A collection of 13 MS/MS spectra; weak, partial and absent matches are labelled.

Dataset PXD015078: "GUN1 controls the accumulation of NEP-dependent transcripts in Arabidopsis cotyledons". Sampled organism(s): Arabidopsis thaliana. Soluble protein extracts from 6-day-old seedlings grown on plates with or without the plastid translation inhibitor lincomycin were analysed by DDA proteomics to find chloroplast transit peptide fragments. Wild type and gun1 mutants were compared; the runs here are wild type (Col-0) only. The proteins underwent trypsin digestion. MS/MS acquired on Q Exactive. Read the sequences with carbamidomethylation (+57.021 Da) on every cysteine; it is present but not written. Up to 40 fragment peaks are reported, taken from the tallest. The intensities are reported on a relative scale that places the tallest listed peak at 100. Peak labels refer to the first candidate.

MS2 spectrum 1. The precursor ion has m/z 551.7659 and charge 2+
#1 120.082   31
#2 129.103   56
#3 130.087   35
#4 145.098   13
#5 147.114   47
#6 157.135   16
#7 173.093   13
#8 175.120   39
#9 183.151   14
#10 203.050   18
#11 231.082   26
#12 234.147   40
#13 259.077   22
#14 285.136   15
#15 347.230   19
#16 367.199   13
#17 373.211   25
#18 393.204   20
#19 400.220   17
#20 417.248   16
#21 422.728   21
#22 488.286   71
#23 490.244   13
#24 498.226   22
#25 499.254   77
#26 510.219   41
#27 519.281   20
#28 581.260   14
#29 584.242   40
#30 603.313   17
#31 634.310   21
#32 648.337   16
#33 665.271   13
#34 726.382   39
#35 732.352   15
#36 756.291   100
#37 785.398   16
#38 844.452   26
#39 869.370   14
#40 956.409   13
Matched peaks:
y1 +K	147.114
y2 +S	234.147
y3 +L	347.230
y5 +GD	519.281
b5	584.242
b7 +GD	756.291
b8 +L	869.370
b9 +S	956.409
y1-H2O	129.103
y1-NH3	130.087
Best candidate: (-17.03)-QAWNTGDLSK (prob. 0.90)
Mods: cyclisation to pyroglutamate on the N-terminus; Elemental formula: C48H71N13O17; Precursor error: +7.4 ppm; Matched intensity: 35%; Cleavages seen: 4 of 9; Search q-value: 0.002; Stretches of unproven order: Q1-T5, G6-D7

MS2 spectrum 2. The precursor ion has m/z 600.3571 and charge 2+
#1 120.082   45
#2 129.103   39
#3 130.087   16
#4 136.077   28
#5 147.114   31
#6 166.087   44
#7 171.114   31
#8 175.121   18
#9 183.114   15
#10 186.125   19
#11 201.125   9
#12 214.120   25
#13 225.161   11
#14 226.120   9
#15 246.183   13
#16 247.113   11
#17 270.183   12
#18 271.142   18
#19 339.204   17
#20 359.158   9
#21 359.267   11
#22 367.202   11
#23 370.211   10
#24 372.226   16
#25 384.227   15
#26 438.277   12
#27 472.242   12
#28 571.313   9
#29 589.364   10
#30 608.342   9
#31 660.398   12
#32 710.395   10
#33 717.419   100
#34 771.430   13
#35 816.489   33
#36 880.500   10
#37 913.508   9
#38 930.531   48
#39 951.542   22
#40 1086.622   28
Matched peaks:
y1 +K	147.114
y2 +V	246.183
y3 +L	359.267
y5 +TE	589.364
y6 +A	660.398
y7 +G	717.419
y8 +V	816.489
y9 +N	930.531
y11 +GV	1086.622
b2 +IG	171.114
b3 +V	270.183
b4 +N	384.227
y1-H2O	129.103
y1-NH3	130.087
y9-NH3	913.508
b4-NH3	367.202
VN-CO internal	186.125
VN internal	214.120
GVN internal	271.142
GATE internal	359.158
GVNV internal	370.211
Best candidate: IGVNVGATELVK (prob. 0.99)
Mods: none; Elemental formula: C53H94N14O17; Precursor error: +6.3 ppm; Matched intensity: 61%; Cleavages seen: 10 of 11; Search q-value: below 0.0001; Stretches of unproven order: T8-E9

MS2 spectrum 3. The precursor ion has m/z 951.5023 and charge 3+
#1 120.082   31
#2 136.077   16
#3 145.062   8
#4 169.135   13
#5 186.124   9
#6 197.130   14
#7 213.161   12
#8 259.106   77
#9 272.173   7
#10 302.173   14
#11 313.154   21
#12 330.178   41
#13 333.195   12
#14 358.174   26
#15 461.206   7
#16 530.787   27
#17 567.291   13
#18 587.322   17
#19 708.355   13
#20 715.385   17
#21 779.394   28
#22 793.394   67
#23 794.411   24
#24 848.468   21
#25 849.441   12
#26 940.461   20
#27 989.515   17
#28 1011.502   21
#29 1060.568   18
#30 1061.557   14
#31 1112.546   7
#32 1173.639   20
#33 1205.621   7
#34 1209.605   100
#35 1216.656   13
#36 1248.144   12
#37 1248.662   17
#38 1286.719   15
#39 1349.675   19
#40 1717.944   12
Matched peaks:
y2 +WK	333.195
y4 +AY	567.291
y6 +PE	793.394
y7 +F	940.461
y8 +A	1011.502
y9 +T	1112.546
y10 +P	1209.605
b2 +SG	145.062
b3 +N	259.106
b4 +V	358.174
a4	330.178
VP-CO internal	169.135
VP internal	197.130
PEAY internal	461.206
Imm-F	120.082
Imm-Y	136.077
Best candidate: SGNVPGVGLM(+15.99)HAPIALLPTAFPEAYWK (prob. 0.90)
Mods: oxidation on M10; Elemental formula: C134H202N32O35S; Precursor error: +4.2 ppm; Matched intensity: 55%; Cleavages seen: 10 of 26; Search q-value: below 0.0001; Stretches of unproven order: S1-G2, P5-L17, P22-E23, A24-Y25, W26-K27

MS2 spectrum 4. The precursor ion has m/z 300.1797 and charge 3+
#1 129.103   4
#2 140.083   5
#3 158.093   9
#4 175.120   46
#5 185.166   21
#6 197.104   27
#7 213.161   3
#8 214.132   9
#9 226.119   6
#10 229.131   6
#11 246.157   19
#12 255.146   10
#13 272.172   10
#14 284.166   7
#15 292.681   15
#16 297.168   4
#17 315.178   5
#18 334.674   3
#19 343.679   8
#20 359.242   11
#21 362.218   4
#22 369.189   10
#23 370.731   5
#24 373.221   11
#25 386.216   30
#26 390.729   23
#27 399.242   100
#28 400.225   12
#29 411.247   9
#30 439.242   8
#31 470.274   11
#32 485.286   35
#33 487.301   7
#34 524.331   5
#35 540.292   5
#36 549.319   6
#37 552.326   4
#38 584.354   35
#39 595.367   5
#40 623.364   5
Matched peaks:
y1 +R	175.120
y2 +A	246.157
y3 +I	359.242
y4 +Q	487.301
y5 +P	584.354
y5(2+)	292.681
y6(2+) +R	370.731
y7(2+) +G	399.242
b3 +TGR	315.178
b3(2+)	158.093
b5 +PQ	540.292
y2-NH3	229.131
y4-NH3	470.274
y5-NH3(2+)	284.166
y6-NH3(2+)	362.218
y7-NH3(2+)	390.729
b3-H2O	297.168
GR internal	214.132
PQ internal	226.119
GRPQ internal	439.242
Best candidate: TGRPQIAR (prob. 0.99)
Mods: none; Elemental formula: C37H67N15O11; Precursor error: +3.1 ppm; Matched intensity: 60%; Cleavages seen: 7 of 7; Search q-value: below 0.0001; Stretches of unproven order: none

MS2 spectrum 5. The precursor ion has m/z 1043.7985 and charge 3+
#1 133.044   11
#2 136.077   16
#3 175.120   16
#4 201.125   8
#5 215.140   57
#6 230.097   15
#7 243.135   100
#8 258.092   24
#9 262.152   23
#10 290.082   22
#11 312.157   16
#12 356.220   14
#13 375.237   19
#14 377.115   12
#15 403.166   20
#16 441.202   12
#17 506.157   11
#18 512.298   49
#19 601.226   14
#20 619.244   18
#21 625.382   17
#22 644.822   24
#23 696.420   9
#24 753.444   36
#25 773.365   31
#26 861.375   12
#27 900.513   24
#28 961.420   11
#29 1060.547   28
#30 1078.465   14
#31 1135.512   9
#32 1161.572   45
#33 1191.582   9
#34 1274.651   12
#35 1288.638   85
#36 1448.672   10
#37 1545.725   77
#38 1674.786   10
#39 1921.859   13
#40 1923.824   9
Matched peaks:
y1 +R	175.120
y2 +S	262.152
y3 +L	375.237
y4 +H	512.298
y5 +I	625.382
y6 +A	696.420
y7 +G	753.444
y8 +F	900.513
y9 +C	1060.547
y10 +M	1191.582
y11 +P	1288.638
y11(2+)	644.822
y12 +C	1448.672
y13 +P	1545.725
y13(2+)	773.365
y16(2+) +SCE	961.420
y18(2+) +YA	1078.465
b2 +IE	243.135
b3 +L	356.220
b7	861.375
a2	215.140
LS internal	201.125
PC-CO internal	230.097
PC internal	258.092
EC internal	290.082
SEC internal	377.115
CEI internal	403.166
SECE internal	506.157
Imm-C(cam)	133.044
Imm-Y	136.077
Best candidate: IELSECEIYASCEPCPMCFGAIHLSR (prob. 0.99)
Mods: only the fixed ones; Elemental formula: C132H205N35O43S5; Precursor error: +6.5 ppm; Matched intensity: 84%; Cleavages seen: 18 of 25; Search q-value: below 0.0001; Species: Arabidopsis thaliana; Stretches of unproven order: I1-E2, S4-E7, Y9-A10, S11-E13

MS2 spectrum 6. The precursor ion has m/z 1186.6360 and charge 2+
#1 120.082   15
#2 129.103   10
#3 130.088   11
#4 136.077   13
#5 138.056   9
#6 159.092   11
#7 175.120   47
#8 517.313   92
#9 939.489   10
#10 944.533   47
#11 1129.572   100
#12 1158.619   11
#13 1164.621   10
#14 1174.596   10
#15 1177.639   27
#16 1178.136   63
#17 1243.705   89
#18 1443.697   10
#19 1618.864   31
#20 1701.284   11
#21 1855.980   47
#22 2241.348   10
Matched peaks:
y1 +R	175.120
y5	517.313
y12	1243.705
y15 +PYD	1618.864
y17(2+) +LR	944.533
b10	1129.572
b17	1855.980
prec-H2O(2+)	1177.639
prec-NH3(2+)	1178.136
Imm-Y	136.077
Best candidate: NAGIELRPYDSILQGIDSLAAR (prob. 0.60); or anything else (prob. 0.40)

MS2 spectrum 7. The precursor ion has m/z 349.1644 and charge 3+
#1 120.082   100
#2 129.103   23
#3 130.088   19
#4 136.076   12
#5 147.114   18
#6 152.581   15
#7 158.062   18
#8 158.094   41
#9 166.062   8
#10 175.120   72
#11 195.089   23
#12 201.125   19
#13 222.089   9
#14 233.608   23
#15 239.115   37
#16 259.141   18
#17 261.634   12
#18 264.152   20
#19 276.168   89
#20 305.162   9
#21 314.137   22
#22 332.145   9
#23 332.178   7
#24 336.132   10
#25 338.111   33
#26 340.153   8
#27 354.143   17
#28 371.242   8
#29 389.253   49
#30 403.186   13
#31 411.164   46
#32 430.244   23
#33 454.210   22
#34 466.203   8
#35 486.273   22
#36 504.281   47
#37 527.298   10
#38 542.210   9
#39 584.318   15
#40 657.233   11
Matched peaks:
y1 +R	175.120
y2 +T	276.168
y3 +L	389.253
y4 +D	504.281
b2 +TH	239.115
b3 +D	354.143
b4 +G	411.164
b5 +M	542.210
b6 +D	657.233
y1-NH3	158.094
y2-NH3	259.141
y3-H2O	371.242
y4-H2O	486.273
b3-H2O	336.132
Best candidate: THDGMDLTR (prob. 0.99)
Mods: none; Elemental formula: C41H68N14O16S; Precursor error: +5.3 ppm; Matched intensity: 49%; Cleavages seen: 7 of 8; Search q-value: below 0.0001; Species: Arabidopsis thaliana; Stretches of unproven order: T1-H2

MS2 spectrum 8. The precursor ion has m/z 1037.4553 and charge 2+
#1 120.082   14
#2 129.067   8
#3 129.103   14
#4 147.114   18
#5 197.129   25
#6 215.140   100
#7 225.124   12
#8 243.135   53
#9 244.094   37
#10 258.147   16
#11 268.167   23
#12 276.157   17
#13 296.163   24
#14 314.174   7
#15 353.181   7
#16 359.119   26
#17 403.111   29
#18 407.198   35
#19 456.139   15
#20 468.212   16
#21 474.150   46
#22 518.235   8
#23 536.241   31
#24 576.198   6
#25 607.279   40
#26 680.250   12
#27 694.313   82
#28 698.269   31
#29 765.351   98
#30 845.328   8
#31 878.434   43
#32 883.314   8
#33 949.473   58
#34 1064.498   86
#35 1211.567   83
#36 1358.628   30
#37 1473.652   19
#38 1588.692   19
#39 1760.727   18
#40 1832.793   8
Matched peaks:
y1 +K	147.114
y2 +E	276.157
y3 +M	407.198
y4 +E	536.241
y5 +A	607.279
y6 +S	694.313
y7 +A	765.351
y8 +L	878.434
y9 +A	949.473
y10 +D	1064.498
y11 +F	1211.567
y12 +F	1358.628
y13 +D	1473.652
y14 +D	1588.692
y16 +GD	1760.727
b2 +EL	243.135
b3 +A	314.174
y1-H2O	129.103
y2-H2O	258.147
y4-H2O	518.235
b2-H2O	225.124
b3-H2O	296.163
b4-H2O	353.181
b5-H2O	468.212
b7-H2O	698.269
b8-H2O	845.328
a2	215.140
AG internal	129.067
AGD internal	244.094
AGDD internal	359.119
GDDD internal	403.111
Imm-F	120.082
Best candidate: ELAGDDDFFDALASAEMEK (prob. 0.99)
Mods: none; Elemental formula: C89H132N20O35S; Precursor error: +3.7 ppm; Matched intensity: 88%; Cleavages seen: 16 of 18; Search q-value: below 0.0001; Stretches of unproven order: E1-L2, G4-D5

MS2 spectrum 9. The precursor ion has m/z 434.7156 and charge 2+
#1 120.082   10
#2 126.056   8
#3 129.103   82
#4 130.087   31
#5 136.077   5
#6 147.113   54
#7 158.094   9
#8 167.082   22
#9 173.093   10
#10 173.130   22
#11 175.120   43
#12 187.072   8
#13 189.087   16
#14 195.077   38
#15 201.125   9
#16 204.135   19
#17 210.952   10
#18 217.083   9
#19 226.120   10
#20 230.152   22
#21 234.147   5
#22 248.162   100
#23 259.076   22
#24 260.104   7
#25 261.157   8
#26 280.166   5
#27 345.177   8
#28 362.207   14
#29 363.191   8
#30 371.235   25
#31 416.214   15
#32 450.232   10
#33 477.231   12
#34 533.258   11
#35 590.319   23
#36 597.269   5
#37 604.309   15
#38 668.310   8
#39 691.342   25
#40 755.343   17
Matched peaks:
y1 +R	175.120
y4 +TSS	450.232
y5 +M(+15.99)	597.269
y6 +A	668.310
y7 +S	755.343
b2 +IS	201.125
y1-NH3	158.094
y6-CH4SO	604.309
y7-CH4SO	691.342
a2	173.130
Best candidate: ISAM(+15.99)TSSR (prob. 0.99)
Mods: oxidation on M4; Elemental formula: C33H61N11O14S; Precursor error: +5.3 ppm; Matched intensity: 21%; Cleavages seen: 5 of 7; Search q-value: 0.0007; Stretches of unproven order: T5-S7

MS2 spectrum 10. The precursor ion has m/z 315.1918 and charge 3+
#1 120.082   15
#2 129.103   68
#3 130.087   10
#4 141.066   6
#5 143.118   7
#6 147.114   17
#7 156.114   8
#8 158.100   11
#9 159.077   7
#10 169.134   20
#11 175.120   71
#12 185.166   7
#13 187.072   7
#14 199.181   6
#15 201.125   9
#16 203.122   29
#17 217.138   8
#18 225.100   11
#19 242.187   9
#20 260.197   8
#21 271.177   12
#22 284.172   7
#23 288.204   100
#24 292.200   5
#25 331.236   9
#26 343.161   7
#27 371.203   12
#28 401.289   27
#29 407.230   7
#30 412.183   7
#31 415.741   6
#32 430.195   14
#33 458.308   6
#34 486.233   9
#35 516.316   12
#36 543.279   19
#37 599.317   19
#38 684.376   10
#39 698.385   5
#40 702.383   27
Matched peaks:
y1 +R	175.120
y2 +I	288.204
y3 +L	401.289
y4 +D	516.316
y6 +GE	702.383
y7(2+) +K	415.741
b2 +LK	242.187
b5 +GED	543.279
y2-NH3	271.177
y6-H2O	684.376
y7-NH3(2+)	407.230
GE-CO internal	159.077
GE internal	187.072
KGED internal	430.195
Best candidate: LKGEDLIR (prob. 0.99)
Mods: none; Elemental formula: C41H74N12O13; Precursor error: +4.0 ppm; Matched intensity: 50%; Cleavages seen: 6 of 7; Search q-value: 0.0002; Stretches of unproven order: G3-E4

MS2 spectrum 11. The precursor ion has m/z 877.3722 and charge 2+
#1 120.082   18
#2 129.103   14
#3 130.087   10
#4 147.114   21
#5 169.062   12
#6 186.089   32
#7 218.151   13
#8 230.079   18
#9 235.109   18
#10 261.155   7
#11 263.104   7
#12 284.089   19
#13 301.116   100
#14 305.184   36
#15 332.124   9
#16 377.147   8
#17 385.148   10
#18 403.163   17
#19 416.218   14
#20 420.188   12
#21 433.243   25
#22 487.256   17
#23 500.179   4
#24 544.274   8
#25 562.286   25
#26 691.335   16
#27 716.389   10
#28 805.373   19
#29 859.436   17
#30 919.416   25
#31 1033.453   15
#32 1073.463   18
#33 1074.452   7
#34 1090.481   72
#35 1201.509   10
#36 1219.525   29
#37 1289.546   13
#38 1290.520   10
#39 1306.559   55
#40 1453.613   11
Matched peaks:
y1 +K	147.114
y2 +A	218.151
y3 +S	305.184
y4 +Q	433.243
y5 +E	562.286
y6 +E	691.335
y7 +N	805.373
y8 +N	919.416
y9 +N	1033.453
y10 +G	1090.481
y11 +E	1219.525
y12 +S	1306.559
b2 +AN	186.089
b3 +D	301.116
y1-H2O	129.103
y1-NH3	130.087
y4-NH3	416.218
y5-H2O	544.274
y10-NH3	1073.463
y11-H2O	1201.509
b2-NH3	169.062
b3-NH3	284.089
ND internal	230.079
FS internal	235.109
DF internal	263.104
NDF internal	377.147
Imm-F	120.082
Best candidate: ANDFSEGNNNEEQSAK (prob. 0.99)
Mods: none; Elemental formula: C69H104N22O32; Precursor error: +6.4 ppm; Matched intensity: 82%; Cleavages seen: 14 of 15; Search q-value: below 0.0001; Stretches of unproven order: A1-N2

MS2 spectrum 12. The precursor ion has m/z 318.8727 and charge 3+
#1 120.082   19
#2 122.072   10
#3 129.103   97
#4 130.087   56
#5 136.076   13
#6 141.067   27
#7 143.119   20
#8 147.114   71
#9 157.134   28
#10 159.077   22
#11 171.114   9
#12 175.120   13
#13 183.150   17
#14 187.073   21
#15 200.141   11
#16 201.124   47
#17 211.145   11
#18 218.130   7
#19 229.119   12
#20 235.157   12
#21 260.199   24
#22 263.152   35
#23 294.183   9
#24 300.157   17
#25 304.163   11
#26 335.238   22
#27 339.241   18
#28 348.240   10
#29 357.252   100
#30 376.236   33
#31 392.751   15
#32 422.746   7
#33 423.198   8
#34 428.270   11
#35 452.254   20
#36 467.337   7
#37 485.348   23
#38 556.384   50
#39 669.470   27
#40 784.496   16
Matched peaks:
y1 +K	147.114
y2 +L	260.199
y3 +P	357.252
y4 +K	485.348
y5 +A	556.384
y6 +L	669.470
y6(2+)	335.238
y7 +D	784.496
y7(2+)	392.751
y8(2+) +A	428.270
b2 +VA	171.114
y1-H2O	129.103
y1-NH3	130.087
y3-H2O	339.241
y4-H2O	467.337
b5-H2O	452.254
a2	143.119
AD-CO internal	159.077
PL-CO internal	183.150
AD internal	187.073
AK internal	200.141
DL-CO internal	201.124
PL internal	211.145
DL internal	229.119
ADL internal	300.157
Best candidate: VADLAKPLK (prob. 0.99)
Mods: none; Elemental formula: C44H79N11O12; Precursor error: +5.5 ppm; Matched intensity: 75%; Cleavages seen: 8 of 8; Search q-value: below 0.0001; Stretches of unproven order: none

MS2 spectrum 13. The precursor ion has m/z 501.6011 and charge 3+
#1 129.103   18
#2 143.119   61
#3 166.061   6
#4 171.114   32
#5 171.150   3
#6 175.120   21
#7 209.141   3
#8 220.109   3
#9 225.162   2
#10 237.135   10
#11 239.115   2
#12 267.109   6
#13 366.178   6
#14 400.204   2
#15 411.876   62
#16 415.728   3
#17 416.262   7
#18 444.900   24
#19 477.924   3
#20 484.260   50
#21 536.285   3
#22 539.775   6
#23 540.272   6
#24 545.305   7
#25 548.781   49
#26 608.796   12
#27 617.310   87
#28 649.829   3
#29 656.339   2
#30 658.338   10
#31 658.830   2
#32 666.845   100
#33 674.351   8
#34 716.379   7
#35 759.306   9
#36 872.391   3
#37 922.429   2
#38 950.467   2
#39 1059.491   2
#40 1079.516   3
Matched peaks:
y1 +R	175.120
y3 +LQ	416.262
y4 +E	545.305
y5 +E	674.351
y6(2+) +R	415.728
y7(2+) +H	484.260
y8(2+) +E	548.781
y9(2+) +H	617.310
y9(3+)	411.876
y10(2+) +V	666.845
y10(3+)	444.900
y11(2+) +V	716.379
y11(3+)	477.924
b2 +AV	171.114
b5 +VHE	536.285
y5-H2O	656.339
y8-NH3	1079.516
y8-H2O(2+)	539.775
y8-NH3(2+)	540.272
y9-NH3(2+)	608.796
y10-NH3(2+)	658.338
a2	143.119
VH-CO internal	209.141
VH internal	237.135
HE-CO internal	239.115
HE internal	267.109
VHE internal	366.178
Best candidate: AVVHEHREELQR (prob. 0.99)
Mods: none; Elemental formula: C63H103N23O20; Precursor error: +4.3 ppm; Matched intensity: 91%; Cleavages seen: 10 of 11; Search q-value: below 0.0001; Stretches of unproven order: L10-Q11